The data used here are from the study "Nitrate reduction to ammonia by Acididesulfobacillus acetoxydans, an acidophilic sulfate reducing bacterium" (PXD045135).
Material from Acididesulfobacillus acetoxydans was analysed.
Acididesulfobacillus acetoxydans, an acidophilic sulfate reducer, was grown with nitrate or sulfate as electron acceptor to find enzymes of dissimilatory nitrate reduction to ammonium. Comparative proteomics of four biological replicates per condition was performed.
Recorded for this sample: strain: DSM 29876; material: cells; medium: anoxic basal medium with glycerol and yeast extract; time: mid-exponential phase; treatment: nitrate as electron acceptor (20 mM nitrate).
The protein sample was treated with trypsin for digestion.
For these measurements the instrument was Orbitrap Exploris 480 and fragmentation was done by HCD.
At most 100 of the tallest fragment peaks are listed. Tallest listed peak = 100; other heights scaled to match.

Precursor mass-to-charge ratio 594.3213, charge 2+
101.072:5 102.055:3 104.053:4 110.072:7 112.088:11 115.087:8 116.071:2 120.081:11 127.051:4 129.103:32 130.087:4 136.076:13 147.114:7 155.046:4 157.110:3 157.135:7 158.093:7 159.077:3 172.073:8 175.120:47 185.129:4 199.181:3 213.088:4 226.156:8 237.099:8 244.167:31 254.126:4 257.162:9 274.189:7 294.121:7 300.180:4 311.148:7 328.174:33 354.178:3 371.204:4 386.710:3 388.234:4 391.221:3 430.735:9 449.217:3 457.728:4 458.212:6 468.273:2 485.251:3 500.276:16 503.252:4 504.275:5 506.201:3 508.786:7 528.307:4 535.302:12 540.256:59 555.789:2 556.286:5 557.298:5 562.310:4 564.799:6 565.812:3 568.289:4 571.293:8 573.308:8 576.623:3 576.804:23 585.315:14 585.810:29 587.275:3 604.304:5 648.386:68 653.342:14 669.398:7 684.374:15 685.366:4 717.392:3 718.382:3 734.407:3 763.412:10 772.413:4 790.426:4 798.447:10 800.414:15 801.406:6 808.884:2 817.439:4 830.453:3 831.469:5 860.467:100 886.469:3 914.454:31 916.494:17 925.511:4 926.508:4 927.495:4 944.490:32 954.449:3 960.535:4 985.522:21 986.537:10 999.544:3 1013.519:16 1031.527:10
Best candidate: GNRPDLFNVR (0.99)
PTMs: none
Monoisotopic mass: 1186.6207 Da
Matched intensity: 58%
Bond coverage: 9 of 9
From protein: Hydantoin utilization protein A (DEACI_1481, A0A8S0W2N5)
Protein positions: 92-101
Taxon: Acididesulfobacillus acetoxydans
Order taken from the database: none
Peaks accounted for: 175.120 y(1), 274.189 y(2), 388.234 y(3), 535.302 y(4), 648.386 y(5), 763.412 y(6), 860.467 y(7), 430.735 y(7)++, 508.786 y(8)++, 565.812 y(9)++, 172.073 b(2), 328.174 b(3), 540.256 b(5), 653.342 b(6), 800.414 b(7), 914.454 b(8), 457.728 b(8)++, 1013.519 b(9), 157.110 y(1)-H2O, 158.093 y(1)-NH3, 257.162 y(2)-NH3, 371.204 y(3)-NH3, 999.544 y(8)-NH3, 500.276 y(8)-NH3++, 557.298 y(9)-NH3++, 155.046 b(2)-NH3, 311.148 b(3)-NH3, 449.217 b(8)-NH3++, 300.180 a(3), 772.413 a(7), 985.522 a(9), 585.315 precursor-H2O++, 585.810 precursor-NH3++, 213.088 int PD, 112.088 imm R-NH3, 120.081 imm F